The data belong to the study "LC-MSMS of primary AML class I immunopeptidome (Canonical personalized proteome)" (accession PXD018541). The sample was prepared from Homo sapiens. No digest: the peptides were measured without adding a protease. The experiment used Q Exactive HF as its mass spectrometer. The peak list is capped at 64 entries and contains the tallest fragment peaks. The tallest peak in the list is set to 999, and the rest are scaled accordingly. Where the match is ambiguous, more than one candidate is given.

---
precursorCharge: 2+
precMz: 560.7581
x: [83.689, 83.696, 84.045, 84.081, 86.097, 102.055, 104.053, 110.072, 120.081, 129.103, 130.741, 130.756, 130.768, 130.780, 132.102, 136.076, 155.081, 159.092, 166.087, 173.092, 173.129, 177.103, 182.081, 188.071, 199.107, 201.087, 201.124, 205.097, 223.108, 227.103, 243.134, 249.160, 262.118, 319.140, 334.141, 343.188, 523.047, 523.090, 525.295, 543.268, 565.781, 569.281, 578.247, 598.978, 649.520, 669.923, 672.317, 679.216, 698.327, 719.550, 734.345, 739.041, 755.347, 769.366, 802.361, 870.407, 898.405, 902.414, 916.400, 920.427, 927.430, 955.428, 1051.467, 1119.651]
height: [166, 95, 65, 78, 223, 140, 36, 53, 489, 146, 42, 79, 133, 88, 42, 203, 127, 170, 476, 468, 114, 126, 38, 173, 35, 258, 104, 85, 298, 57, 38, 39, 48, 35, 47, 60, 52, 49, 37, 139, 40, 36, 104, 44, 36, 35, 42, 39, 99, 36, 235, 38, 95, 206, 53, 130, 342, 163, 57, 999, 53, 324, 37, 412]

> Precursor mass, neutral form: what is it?
First m/z − 1.00728, then × 2: 1119.502 Da.

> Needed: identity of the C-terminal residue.
The residue is phenylalanine (F).

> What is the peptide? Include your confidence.
1. AEWRPEEGF | 99%

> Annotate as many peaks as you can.
920.43 -> y7; 120.08 -> immonium F; 166.09 -> y1; 173.09 -> a2; 898.41 -> b7; 955.43 -> b8; 223.11 -> y2; 201.09 -> b2; 734.35 -> y6; 769.37 -> b6; 159.09 -> immonium W; 902.41 -> y7-H2O; 102.06 -> immonium E; 543.27 -> b4; 870.41 -> a7; 578.25 -> y5; 205.10 -> y2-H2O; 84.05 -> immonium E-H2O; 343.19 -> int WR; 227.10 -> int PE; 927.43 -> a8; 334.14 -> y3-H2O; 569.28 -> int EWRP; 199.11 -> int PE-CO

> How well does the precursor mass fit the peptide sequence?
With a calculated m/z of 560.7565, the error comes to +2.8 ppm.

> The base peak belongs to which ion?
m/z 920.427 = y7; the last 7 residues (WRPEEGF), charge 1+.

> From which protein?
tRNA-splicing endonuclease subunit Sen54 (TSEN54, Q7Z6J9), residues 80 to 88.

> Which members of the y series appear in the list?
y1, y2, y5, y6 and y7.